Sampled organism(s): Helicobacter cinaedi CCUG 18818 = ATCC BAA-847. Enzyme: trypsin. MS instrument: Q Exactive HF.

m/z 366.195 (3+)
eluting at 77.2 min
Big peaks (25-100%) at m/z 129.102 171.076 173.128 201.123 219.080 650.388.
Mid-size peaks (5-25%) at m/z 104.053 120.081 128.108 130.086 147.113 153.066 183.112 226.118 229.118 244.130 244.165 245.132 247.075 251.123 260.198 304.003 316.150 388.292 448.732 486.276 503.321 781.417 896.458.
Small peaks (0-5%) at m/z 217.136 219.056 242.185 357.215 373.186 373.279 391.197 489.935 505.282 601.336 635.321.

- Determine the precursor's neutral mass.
  The calculation (m/z − 1.00728) × 3 returns 1095.563 Da.

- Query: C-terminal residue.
  K, that is, lysine.

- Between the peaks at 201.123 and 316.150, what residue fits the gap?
  Taking the difference yields 115.027, in agreement with aspartate (D), residue mass 115.027.

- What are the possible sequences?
  - SLDMFDKLK - near certain, 99%

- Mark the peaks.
  - 104.053: immonium M
- 120.081: immonium F
- 129.102: y1-H2O
- 130.086: y1-NH3
- 147.113: y1
- 173.128: a2
- 183.112: b2-H2O
- 201.123: b2
- 219.080: int DM-CO
- 229.118: int LD
- 242.185: y2-H2O
- 244.130: int DK
- 247.075: int DM
- 260.198: y2
- 316.150: b3
- 357.215: int DKL
- 388.292: y3
- 391.197: int FDK
- 448.732: y7++
- 503.321: y4
- 505.282: y8++
- 650.388: y5
- 781.417: y6
- 896.458: y7

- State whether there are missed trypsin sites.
  1 skipped, after K7.

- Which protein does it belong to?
  Iron-sulfur cluster carrier protein (HCCG_01685, A0ABN0BBY4), residues 254 to 262; it is shared, with other genes numbering 1.

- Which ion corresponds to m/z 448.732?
  The annotation at m/z 448.732 is y7++, which stands for the last 7 residues (DMFDKLK), charge 2+.